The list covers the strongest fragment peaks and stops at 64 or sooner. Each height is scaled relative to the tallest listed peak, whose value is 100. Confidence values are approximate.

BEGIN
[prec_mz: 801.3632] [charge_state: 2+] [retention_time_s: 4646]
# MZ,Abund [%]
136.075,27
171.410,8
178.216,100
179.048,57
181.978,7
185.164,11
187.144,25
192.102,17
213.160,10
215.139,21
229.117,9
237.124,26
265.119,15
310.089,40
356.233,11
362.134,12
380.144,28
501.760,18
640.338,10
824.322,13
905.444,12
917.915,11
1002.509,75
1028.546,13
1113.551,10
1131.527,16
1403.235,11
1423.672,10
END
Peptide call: YTDLDSELK[GG]IMC[Carbamidomethyl]
How sure: 0.90
Mods: a diglycine remnant of ubiquitin on K9 and carbamidomethylation on C12 | Molecular formula: C67H108N16O25S2 | Monoisotopic mass: 1600.7113 Da | Error: +0.3 ppm | Intensity explained: 37% | Bond coverage: 5 of 11 | Organism: Homo sapiens | Peptide ends: one end was not made by the enzyme | Residues the ladder does not order: Y1-T2, L4-E7, L8-I10
Fragment ions: 136.08 [Y immonium], 179.05 [y1], 237.12 [a2], 265.12 [b2], 310.09 [y2], 362.13 [b3-H2O], 380.14 [b3], 824.32 [b7], 1423.67 [b11]

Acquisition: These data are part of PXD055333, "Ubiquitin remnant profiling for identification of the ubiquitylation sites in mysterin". The sample under study is from Homo sapiens. Recorded for this sample: strain: HEK293T; material: cells; genotype: mysterin RZ finger mutant (H4509A) overexpression; extract: K-ε-GG ubiquitin remnant peptide enrichment. The peptides come from proteins digested with trypsin. Measured on Orbitrap Fusion Lumos (HCD).